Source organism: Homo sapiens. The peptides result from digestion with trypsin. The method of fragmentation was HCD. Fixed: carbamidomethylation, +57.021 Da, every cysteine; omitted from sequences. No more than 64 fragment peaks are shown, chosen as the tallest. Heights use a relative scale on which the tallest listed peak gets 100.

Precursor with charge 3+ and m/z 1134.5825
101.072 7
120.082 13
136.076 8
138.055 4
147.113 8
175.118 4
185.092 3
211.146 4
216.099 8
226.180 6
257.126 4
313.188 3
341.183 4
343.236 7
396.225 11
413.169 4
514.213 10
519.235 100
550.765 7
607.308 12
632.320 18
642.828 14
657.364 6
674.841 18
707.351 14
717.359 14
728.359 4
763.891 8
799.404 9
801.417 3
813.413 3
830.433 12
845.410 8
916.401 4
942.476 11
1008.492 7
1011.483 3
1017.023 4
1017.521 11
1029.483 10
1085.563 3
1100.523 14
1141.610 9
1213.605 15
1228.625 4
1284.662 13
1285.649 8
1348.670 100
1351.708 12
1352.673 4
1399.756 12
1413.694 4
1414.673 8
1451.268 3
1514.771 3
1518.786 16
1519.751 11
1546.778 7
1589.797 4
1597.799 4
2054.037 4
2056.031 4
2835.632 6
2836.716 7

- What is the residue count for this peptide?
  It contains 33 residues.

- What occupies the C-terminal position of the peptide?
  Arginine, symbol R.

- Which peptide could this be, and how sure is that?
  #1 PAEDTPFSALALAELASQAGIPSGVYNVIPCSR - 99%

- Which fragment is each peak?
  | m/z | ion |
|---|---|
| 101.072 | imm. Q |
| 120.082 | imm. F |
| 136.076 | imm. Y |
| 175.118 | y1 |
| 185.092 | internal-PS |
| 216.099 | internal-SQ |
| 257.126 | internal-QAG |
| 341.183 | internal-PSGV |
| 413.169 | b4 |
| 514.213 | b5 |
| 519.235 | y4 |
| 632.320 | y5 |
| 674.841 | y12^2 |
| 916.401 | b9 |
| 1008.492 | y8 |
| 1011.483 | b10-H2O |
| 1029.483 | b10 |
| 1100.523 | b11 |
| 1213.605 | b12 |
| 1284.662 | b13 |
| 1348.670 | y12 |
| 1413.694 | b14 |
| 1518.786 | y14 |
| 1589.797 | y15 |
| 1597.799 | b16 |
| 2054.037 | b21 |